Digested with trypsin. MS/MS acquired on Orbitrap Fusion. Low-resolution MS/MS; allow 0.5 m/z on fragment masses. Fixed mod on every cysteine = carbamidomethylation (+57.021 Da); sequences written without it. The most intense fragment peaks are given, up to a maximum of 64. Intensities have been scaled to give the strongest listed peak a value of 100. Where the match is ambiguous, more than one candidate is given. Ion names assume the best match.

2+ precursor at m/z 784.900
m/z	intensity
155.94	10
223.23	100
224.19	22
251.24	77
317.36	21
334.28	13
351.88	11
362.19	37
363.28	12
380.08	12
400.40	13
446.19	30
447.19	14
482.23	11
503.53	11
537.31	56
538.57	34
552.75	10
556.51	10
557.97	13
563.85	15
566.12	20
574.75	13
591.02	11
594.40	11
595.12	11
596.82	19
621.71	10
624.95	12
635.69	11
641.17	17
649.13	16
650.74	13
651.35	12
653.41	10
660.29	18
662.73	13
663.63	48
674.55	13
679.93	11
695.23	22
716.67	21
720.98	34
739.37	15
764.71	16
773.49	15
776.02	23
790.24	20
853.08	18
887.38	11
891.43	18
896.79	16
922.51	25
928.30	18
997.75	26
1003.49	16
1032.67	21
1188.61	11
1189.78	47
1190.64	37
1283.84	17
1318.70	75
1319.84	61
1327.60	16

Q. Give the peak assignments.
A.
  223.23 a2
  251.24 b2
  362.19 b3-H2O
  363.28 b3-H2O iso1
  380.08 b3
  400.40 y3
  537.31 y4
  566.12 b5
  663.63 b11 2+
  674.55 y5
  716.67 y12 2+
  773.49 y6
  776.02 parent-H2O 2+
  1003.49 y8
  1032.67 b9
  1189.78 y10
  1190.64 y10 iso1
  1318.70 y11
  1319.84 y11 iso1

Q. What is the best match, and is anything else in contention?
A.
* HIEGETEVHHRPK | 99%

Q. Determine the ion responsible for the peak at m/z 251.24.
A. Assignment for m/z 251.24: b2, i.e. the first 2 residues (HI), charge 1+.